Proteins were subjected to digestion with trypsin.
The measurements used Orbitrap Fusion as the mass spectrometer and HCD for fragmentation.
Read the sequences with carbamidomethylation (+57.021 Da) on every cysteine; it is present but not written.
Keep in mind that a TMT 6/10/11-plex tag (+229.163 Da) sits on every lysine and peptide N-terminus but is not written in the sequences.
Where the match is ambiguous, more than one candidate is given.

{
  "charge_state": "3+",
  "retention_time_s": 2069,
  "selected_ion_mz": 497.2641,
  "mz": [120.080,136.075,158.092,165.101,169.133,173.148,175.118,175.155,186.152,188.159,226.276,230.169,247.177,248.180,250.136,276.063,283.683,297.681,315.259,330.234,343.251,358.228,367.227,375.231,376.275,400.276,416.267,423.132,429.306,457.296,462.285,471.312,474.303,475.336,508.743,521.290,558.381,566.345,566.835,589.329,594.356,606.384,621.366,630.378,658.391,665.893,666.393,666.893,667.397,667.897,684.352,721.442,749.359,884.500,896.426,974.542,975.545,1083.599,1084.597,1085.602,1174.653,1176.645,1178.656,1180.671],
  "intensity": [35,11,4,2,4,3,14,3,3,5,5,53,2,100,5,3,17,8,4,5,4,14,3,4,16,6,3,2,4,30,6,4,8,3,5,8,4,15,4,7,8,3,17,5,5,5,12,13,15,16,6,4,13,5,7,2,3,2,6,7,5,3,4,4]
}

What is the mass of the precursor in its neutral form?
Neutral mass: 1488.770 Da; formula: (m/z − 1.00728) × 3.

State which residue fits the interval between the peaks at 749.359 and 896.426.
gap=147.067; residue=phenylalanine (F); residue mass=147.068

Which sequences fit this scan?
{"LGGHFCDVTVR": 0.99}

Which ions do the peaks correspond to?
120.08 immonium F
158.09 y1-NH3
175.12 y1
230.17 whole tag
297.68 b4^2
315.26 a1
343.25 b1
375.23 y3
400.28 b2
423.13 int. FCD
429.31 a3
457.30 b3
474.30 y4
508.74 b7^2
589.33 y5
594.36 b4
749.36 y6
896.43 y7

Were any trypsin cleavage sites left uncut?
It has none.

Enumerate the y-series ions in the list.
y1, y3, y4, y5, y6 and y7.

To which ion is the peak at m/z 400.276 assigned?
At m/z 400.276 the ion is b2, which denotes the first 2 residues (LG), charge 1+.